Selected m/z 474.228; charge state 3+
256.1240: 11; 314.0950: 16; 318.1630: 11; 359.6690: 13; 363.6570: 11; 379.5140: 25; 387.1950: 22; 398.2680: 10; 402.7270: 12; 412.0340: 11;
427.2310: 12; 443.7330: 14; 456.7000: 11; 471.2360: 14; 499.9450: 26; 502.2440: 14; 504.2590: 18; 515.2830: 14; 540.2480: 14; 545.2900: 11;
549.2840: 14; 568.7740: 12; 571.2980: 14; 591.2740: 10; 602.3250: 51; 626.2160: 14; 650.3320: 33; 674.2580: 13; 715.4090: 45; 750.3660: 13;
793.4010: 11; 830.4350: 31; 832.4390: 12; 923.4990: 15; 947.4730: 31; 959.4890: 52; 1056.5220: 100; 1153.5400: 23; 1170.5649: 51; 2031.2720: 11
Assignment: SYNPEDLSKPDR, probability 0.99
Modified residues: none | Chemical formula: C60H93N17O23 | Calculated mass: 1419.6630 Da | Measured neutral mass: 1419.662 Da | Cleavage: one end was not made by the enzyme
What each peak is:
256.1240: 11 <n/a>; 314.0950: 16 <n/a>; 318.1630: 11 <n/a>; 359.6690: 13 <n/a>; 363.6570: 11 <n/a>; 379.5140: 25 <n/a>; 387.1950: 22 <y(3)>; 398.2680: 10 <n/a>; 402.7270: 12 <n/a>; 412.0340: 11 <n/a>;
427.2310: 12 <n/a>; 443.7330: 14 <n/a>; 456.7000: 11 <n/a>; 471.2360: 14 <y(8)-H2O^2>; 499.9450: 26 <n/a>; 502.2440: 14 <n/a>; 504.2590: 18 <n/a>; 515.2830: 14 <n/a>; 540.2480: 14 <n/a>; 545.2900: 11 <n/a>;
549.2840: 14 <n/a>; 568.7740: 12 <n/a>; 571.2980: 14 <n/a>; 591.2740: 10 <n/a>; 602.3250: 51 <y(5)>; 626.2160: 14 <n/a>; 650.3320: 33 <n/a>; 674.2580: 13 <n/a>; 715.4090: 45 <y(6)>; 750.3660: 13 <n/a>;
793.4010: 11 <n/a>; 830.4350: 31 <y(7)>; 832.4390: 12 <n/a>; 923.4990: 15 <n/a>; 947.4730: 31 <n/a>; 959.4890: 52 <y(8)>; 1056.5220: 100 <y(9)>; 1153.5400: 23 <y(10)-NH3>; 1170.5649: 51 <y(10)>; 2031.2720: 11 <n/a>

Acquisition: Sample species: Sus scrofa domesticus. The proteins underwent trypsin digestion. Instrument of acquisition: timsTOF HT.